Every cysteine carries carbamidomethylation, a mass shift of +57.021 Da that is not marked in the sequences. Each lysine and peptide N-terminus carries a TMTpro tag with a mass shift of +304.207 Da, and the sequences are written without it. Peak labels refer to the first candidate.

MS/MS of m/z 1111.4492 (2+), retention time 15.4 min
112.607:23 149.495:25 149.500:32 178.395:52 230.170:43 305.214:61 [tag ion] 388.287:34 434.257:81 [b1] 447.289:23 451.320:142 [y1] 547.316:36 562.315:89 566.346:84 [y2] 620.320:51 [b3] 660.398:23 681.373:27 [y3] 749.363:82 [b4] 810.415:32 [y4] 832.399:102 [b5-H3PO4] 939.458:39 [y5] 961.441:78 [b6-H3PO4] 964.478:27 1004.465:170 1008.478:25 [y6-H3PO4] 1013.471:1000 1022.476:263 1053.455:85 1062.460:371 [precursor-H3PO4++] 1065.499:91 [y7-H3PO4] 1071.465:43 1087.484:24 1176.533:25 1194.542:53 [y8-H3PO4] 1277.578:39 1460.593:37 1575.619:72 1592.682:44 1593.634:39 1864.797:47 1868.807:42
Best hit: EGEET(+79.97)EGS(+79.97)EEDDK, probability 99%
PTMs: phosphorylation on T5 and phosphorylation on S8
Chemical formula: C71[13C]14H136N16[15N]4O44P2
Calculated mass: 2220.8846 Da
Bond coverage: 8 of 12
Species: Homo sapiens
Order taken from the database: G2-E3, T5-S8

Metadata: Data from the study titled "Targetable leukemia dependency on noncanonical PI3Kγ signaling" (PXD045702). Taxon: Homo sapiens. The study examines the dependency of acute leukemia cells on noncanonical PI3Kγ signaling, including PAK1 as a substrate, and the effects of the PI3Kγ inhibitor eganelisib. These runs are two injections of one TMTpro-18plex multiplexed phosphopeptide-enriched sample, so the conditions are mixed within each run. The sample: extract: phosphopeptide enrichment (Fe-NTA). The peptides result from digestion with trypsin. MS/MS on Orbitrap Fusion Lumos, fragmentation by HCD.